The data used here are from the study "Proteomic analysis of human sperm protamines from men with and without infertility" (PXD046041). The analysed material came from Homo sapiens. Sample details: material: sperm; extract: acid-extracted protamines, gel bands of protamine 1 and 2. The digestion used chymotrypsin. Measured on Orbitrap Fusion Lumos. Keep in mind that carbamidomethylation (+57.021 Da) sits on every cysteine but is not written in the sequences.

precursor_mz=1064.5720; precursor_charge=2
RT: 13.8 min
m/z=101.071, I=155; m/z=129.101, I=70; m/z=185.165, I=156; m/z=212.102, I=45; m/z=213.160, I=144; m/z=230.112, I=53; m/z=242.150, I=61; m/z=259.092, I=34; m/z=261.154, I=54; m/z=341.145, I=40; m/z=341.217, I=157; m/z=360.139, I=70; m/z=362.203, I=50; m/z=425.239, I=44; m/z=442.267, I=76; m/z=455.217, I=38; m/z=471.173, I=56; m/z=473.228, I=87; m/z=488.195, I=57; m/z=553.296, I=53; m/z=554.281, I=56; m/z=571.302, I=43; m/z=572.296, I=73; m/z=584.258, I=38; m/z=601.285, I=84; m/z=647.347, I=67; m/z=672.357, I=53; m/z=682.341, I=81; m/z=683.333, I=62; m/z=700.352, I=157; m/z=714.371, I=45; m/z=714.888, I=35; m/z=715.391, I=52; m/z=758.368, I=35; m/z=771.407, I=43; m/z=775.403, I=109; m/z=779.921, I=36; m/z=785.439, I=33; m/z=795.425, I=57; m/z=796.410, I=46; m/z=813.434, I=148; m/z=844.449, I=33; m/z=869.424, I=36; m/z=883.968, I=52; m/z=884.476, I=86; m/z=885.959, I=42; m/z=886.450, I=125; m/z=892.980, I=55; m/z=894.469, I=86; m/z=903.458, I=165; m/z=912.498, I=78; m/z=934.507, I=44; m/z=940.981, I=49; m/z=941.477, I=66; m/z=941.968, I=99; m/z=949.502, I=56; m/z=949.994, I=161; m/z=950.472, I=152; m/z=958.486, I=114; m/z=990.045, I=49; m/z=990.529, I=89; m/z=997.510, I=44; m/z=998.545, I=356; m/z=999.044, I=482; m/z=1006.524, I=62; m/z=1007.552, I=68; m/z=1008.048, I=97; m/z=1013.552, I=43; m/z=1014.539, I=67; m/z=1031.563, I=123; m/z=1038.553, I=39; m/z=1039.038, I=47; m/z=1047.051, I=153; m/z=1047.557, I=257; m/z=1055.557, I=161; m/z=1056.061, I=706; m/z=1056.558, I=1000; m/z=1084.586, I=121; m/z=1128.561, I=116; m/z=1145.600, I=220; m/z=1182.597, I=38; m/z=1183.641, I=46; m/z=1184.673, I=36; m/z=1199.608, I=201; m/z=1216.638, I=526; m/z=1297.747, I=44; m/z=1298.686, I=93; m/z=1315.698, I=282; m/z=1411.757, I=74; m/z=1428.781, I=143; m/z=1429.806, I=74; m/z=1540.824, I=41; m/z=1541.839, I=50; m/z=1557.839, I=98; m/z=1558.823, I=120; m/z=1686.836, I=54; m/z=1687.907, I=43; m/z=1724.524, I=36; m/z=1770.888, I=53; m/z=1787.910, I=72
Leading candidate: VLQTEELVANKQQRETKN 0.99
Modified residues: none; Molecular formula: C89H154N28O32; Calculated mass: 2127.1284 Da; Protein's organism: Homo sapiens; Neutral mass: 2127.129 Da; Specificity: one end was not made by the enzyme
Ion assignments: 101.071 (imm. Q), 185.165 (a2), 212.102 (internal QT-H2O), 213.160 (b2), 230.112 (internal QT), 242.150 (internal LQ), 259.092 (internal EE), 261.154 (y2), 341.217 (b3), 360.139 (internal TEE), 362.203 (y3), 425.239 (b4-NH3), 442.267 (b4), 473.228 (y4-H2O), 488.195 (internal QTEE), 553.296 (b5-H2O), 554.281 (b5-NH3), 571.302 (b5), 647.347 (y5), 672.357 (a6), 682.341 (b6-H2O), 683.333 (b6-NH3), 700.352 (b6), 714.888 (y12^2), 715.391 (y12^2 13C), 758.368 (y6-NH3), 775.403 (y6), 785.439 (a7), 795.425 (b7-H2O), 796.410 (b7-NH3), 813.434 (b7), 883.968 (b15^2), 884.476 (b15^2 13C), 885.959 (y15-NH3^2), 886.450 (y7-NH3), 894.469 (y15^2), 903.458 (y7), 912.498 (b8), 934.507 (b16^2), 949.502 (y16-H2O^2), 949.994 (y16-NH3^2), 958.486 (y16^2), 990.045 (b17-NH3^2), 998.545 (b17^2), 999.044 (b17^2 13C), 1006.524 (y17-NH3^2), 1013.552 (y8-H2O), 1014.539 (y8-NH3), 1031.563 (y8), 1055.557 (parent-H2O^2), 1056.061 (parent-NH3^2), 1056.558 (parent-NH3^2 13C), 1128.561 (y9-NH3), 1145.600 (y9), 1199.608 (y10-NH3), 1216.638 (y10), 1298.686 (y11-NH3), 1315.698 (y11), 1411.757 (y12-NH3), 1428.781 (y12), 1540.824 (y13-NH3), 1541.839 (y13-NH3 13C), 1557.839 (y13), 1770.888 (y15-NH3), 1787.910 (y15)